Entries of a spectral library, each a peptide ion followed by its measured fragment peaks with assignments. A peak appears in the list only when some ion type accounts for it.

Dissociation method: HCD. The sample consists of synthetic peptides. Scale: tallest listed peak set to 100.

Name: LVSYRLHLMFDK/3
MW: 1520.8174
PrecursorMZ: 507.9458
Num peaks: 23
120.0809 1 Imm-F
129.1023 2 y1-H2O
130.0864 1 y1-NH3
147.1128 3 y1
185.1648 27 a2
187.1077 3 int(VS)
213.1596 10 b2
262.1396 1 y2
409.2082 2 y3
435.2526 2 b7++
470.2519 1 y11+++
470.5853 1 y11+++ 13C
491.7953 2 b8++
501.9432 4 parent-H2O+++
540.2480 3 y4
611.8234 4 y9++
646.3326 2 y10-H2O++
653.3331 3 y5
655.3391 100 y10++
688.3630 3 b11++
695.8663 1 y11-H2O++
704.8734 22 y11++
869.5013 1 b7
Match probability: 99%

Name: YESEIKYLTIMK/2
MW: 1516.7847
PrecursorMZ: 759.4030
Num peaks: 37
129.1023 26 y1-H2O
130.0858 7 y1-NH3
136.0758 17 Imm-Y
147.1129 26 y1
265.1181 26 a2
278.1531 47 y2
293.1129 39 b2
330.1656 6 int(SEI)
380.1442 11 b3
391.2369 10 y3
491.1772 8 b4-H2O
492.2846 14 y4
505.3087 6 y8++
509.1871 16 b4
555.2798 4 b9-H2O++
594.2761 7 a5
604.2602 4 b5-H2O
605.3688 9 y5
613.3459 100 y10++
622.2728 10 b5
677.3456 5 b11-H2O++
677.8667 18 y11++
750.3953 37 parent-H2O++
750.8965 48 parent-H2O++ 13C
768.4315 34 y6
896.5267 39 y7
913.4282 5 b7
1009.6117 26 y8
1026.5179 8 b8
1109.5574 6 b9-H2O
1127.5675 14 b9
1138.6509 7 y9
1222.6411 12 b10-H2O
1225.6862 37 y10
1240.6458 25 b10
1353.6774 6 b11-H2O
1371.6881 12 b11
Match probability: 90%